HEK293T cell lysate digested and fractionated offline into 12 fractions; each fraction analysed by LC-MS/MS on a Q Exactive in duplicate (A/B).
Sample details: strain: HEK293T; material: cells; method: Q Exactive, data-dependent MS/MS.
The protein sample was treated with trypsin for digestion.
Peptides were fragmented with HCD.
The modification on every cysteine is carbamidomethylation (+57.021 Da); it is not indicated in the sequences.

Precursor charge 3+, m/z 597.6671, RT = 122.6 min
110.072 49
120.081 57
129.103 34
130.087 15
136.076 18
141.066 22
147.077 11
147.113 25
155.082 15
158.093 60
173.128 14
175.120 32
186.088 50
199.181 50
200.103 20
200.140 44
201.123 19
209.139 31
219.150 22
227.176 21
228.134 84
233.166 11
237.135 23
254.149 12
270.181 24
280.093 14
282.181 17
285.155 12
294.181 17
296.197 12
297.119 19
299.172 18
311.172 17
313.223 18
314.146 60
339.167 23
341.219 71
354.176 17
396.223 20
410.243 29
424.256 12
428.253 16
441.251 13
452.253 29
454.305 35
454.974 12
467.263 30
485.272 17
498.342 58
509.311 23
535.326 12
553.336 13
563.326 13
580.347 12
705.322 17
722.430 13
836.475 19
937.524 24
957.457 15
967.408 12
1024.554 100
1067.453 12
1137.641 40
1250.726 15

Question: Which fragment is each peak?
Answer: [(110.072, "H immonium"), (158.093, "a(2)"), (175.120, "y(1)"), (186.088, "b(2)"), (228.134, "internal AGV"), (270.181, "internal GVL"), (297.119, "b(3)-NH3"), (314.146, "b(3)"), (341.219, "internal AGVL"), (498.342, "y(4)"), (722.430, "y(6)"), (836.475, "y(7)"), (937.524, "y(8)"), (1024.554, "y(9)"), (1137.641, "y(10)"), (1250.726, "y(11)")]

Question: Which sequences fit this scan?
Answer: {"NAQAGVLISTNSHPILR": "99%"}